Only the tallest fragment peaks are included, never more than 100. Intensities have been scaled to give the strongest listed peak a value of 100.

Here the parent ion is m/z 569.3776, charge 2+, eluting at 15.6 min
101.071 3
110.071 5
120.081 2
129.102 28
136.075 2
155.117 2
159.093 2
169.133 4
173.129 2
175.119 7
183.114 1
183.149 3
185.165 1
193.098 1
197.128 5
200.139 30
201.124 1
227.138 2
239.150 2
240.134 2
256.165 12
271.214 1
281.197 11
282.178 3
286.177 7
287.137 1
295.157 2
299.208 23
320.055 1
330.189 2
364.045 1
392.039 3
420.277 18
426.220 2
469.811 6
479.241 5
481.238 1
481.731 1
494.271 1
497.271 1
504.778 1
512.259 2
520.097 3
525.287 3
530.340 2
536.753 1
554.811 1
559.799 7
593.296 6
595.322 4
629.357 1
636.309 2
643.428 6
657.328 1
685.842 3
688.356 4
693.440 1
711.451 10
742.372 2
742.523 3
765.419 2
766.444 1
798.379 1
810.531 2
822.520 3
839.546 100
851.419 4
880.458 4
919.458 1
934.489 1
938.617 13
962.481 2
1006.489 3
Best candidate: AKVPVINLRK
Assignment confidence: 0.90
Precursor error: +1.1 ppm; Source protein: Elongation factor P (efp, B2UQH2); Protein positions: 2-11; Stretches of unproven order: A1-K2, P4-V5, N7-K10
Peak assignments: y_4 at 530.34, y_5 at 643.43, y_7 at 839.55, y_7²⁺ at 420.28, y_8 at 938.62, y_8²⁺ at 469.81, b_2 at 200.14, b_3 at 299.21, y_1-H2O at 129.10, y_7-NH3 at 822.52, b_2-NH3 at 183.11, b_3-H2O at 281.20, b_3-NH3 at 282.18, a_3 at 271.21, VP-CO internal at 169.13, VP internal at 197.13, PVINLR internal at 693.44

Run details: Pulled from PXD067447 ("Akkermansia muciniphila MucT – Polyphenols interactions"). The sample comes from Akkermansia muciniphila ATCC BAA-835. Experimental condition: strain: MucT (ATCC BAA-835); material: cells; medium: basal medium; treatment: vehicle control; time: 12 h. Protease: trypsin. Spectra were recorded on Orbitrap Exploris 480 using HCD fragmentation.